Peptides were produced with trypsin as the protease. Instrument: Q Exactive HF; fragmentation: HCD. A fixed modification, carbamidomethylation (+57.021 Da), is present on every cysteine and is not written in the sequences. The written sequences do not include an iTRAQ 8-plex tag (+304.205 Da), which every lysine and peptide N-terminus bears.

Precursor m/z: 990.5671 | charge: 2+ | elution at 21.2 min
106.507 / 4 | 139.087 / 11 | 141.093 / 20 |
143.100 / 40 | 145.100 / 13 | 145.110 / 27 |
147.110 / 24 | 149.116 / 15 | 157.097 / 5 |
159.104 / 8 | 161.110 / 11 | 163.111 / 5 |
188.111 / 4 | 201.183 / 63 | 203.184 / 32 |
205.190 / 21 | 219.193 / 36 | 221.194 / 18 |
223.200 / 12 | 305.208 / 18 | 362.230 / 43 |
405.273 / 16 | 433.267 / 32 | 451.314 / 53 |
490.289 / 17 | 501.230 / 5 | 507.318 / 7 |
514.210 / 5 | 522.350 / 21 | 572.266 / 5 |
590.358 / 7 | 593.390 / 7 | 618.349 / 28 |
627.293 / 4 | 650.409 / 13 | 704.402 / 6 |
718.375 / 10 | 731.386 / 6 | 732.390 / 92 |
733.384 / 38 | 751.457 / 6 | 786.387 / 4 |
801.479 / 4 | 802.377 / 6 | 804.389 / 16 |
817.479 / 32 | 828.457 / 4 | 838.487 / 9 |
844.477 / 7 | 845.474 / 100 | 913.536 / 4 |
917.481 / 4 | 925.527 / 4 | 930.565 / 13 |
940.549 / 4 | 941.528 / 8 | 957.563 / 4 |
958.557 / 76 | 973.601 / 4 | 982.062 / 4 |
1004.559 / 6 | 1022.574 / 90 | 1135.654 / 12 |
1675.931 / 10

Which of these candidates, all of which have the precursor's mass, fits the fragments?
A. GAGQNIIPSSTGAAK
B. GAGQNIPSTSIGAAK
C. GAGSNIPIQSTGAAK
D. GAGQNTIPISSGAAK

A
How many b and y ions match? 16 for A, 11 for B, 9 for C and 9 for D.

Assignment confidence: confident, 99%
Assignments:
* 451.314 = y1
* 522.350 = y2
* 593.390 = y3
* 650.409 = y4
* 751.457 = y5
* 838.487 = y6
* 925.527 = y7
* 1022.574 = y8
* 1135.654 = y9
* 362.230 = b1
* 433.267 = b2
* 490.289 = b3
* 618.349 = b4
* 732.390 = b5
* 845.474 = b6
* 958.557 = b7
* 1004.559 = y8-H2O
* 940.549 = b7-H2O
* 941.528 = b7-NH3
* 405.273 = a2
* 817.479 = a6
* 930.565 = a7
* 501.230 = int(PSSTGA)
* 305.208 = whole tag